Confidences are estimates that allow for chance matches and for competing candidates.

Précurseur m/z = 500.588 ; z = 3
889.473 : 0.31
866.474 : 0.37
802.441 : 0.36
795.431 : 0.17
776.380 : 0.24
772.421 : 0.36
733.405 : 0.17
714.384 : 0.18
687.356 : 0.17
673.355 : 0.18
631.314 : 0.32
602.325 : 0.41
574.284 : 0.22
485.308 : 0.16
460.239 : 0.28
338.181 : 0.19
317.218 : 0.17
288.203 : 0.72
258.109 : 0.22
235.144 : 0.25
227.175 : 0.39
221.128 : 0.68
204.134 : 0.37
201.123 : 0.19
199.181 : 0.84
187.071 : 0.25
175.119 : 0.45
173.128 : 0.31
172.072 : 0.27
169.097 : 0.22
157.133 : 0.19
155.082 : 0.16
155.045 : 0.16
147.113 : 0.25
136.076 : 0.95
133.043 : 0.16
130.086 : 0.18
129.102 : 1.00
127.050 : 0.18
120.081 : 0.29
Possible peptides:
#1 GNEAYVASIKEYR: 0.90
PTMs: none
Chemical formula: C66H102N18O22
Matched intensity: 20%
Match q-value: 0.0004
Order taken from the database: G1-N2, E3-V6, S8-E11
What each peak is: 136.076 [Y immonium], 155.045 [b2-NH3], 172.072 [b2], 175.119 [y1], 338.181 [y2], 795.431 [y6], 866.474 [y7]

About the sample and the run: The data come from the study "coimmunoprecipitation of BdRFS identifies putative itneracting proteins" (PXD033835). Species of origin: Brachypodium distachyon. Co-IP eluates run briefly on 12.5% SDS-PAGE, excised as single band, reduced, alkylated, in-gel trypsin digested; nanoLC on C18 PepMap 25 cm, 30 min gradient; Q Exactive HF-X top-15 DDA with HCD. Experimental condition: material: leaf; health: healthy; extract: co-immunoprecipitation eluate, in-gel trypsin digest. The enzyme used for digestion was trypsin. Which fragmentation method? HCD.